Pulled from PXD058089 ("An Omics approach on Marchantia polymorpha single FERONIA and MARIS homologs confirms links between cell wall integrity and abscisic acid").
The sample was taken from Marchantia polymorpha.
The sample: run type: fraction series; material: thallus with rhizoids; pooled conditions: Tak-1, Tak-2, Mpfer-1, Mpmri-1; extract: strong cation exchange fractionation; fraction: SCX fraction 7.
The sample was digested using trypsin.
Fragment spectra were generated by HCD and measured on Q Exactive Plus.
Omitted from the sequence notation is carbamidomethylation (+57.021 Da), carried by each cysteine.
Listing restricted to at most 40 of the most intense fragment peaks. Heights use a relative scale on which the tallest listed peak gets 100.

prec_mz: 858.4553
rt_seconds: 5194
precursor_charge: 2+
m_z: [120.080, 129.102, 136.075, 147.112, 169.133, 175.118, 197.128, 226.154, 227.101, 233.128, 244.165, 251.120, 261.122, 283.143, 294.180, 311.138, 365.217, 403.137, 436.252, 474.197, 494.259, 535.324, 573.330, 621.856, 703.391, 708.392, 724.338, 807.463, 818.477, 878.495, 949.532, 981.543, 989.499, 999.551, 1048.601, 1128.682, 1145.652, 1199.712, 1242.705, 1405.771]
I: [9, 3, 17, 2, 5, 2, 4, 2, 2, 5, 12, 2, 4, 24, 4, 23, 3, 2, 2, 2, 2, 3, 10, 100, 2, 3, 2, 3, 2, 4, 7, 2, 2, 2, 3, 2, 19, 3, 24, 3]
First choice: FYYPPVAAVTISYPK, secure, 99%
Modified residues: none
Formula: C86H122N16O21
Calculated monoisotopic mass: 1714.8970 Da
Precursor mass error: -0.6 ppm
Share of listed intensity explained: 93%
Cleavages seen: 11 of 14
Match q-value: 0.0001
Observed mass: 1714.896 Da
Order not shown by the fragments: F1-Y2, T10-I11, S12-Y13
Peak identities: 147.112: y1 +K, 244.165: y2 +P, 494.259: y4 +SY, 708.392: y6 +TI, 807.463: y7 +V, 878.495: y8 +A, 949.532: y9 +A, 1048.601: y10 +V, 1145.652: y11 +P, 573.330: y11²⁺, 1242.705: y12 +P, 621.856: y12²⁺, 1405.771: y13 +Y, 703.391: y13²⁺, 311.138: b2 +FY, 474.197: b3 +Y, 129.102: y1-H2O, 226.154: y2-H2O, 283.143: a2, 169.133: int PV-CO, 197.128: int PV, 233.128: int YP-CO, 261.122: int YP, 294.180: int PPV, 365.217: int PPVA, 436.252: int PPVAA, 535.324: int PPVAAV, 120.080: F immonium, 136.075: Y immonium